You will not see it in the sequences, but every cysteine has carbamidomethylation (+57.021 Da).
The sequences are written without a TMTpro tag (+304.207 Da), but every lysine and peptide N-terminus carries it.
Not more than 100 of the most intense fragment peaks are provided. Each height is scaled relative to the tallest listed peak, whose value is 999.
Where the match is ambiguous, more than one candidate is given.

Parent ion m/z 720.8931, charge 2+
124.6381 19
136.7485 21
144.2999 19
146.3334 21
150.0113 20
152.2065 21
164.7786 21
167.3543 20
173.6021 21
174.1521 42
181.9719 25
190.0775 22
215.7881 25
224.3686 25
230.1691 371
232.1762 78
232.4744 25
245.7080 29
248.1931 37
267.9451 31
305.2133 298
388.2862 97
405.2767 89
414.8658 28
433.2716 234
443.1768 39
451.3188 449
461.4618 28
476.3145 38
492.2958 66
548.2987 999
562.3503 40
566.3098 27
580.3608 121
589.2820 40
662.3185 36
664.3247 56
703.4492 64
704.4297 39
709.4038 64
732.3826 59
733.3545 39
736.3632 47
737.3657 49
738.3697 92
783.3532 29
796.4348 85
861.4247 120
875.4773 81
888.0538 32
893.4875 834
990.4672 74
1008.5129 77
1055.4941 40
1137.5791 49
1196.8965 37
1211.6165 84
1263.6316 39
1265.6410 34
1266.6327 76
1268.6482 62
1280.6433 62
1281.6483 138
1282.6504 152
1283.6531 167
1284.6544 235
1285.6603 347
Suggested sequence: QDPSEEK (confident, 99%)
Modified residues: only the fixed ones; Calculated mass: 1439.7753 Da; Precursor error: -2.5 ppm; Bonds covered: 6 of 6; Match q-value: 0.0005
Annotated peaks:
548.2987  b2
893.4875  y5
451.3188  y1
305.2133  cleaved tag
433.2716  b1
580.3608  y2
861.4247  b5
405.2767  a1
796.4348  y4
875.4773  y5-H2O
1008.5129  y6
990.4672  b6
709.4038  y3
732.3826  b4
562.3503  y2-H2O
443.1768  int. PSEE

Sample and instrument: The specimen is from Homo sapiens. Sample conditions: strain: IMR-90; material: lung fibroblast culture supernatant (secretome); method: TMT multiplexed, Orbitrap Fusion Lumos; extract: tryptic peptides. Proteins were digested with trypsin.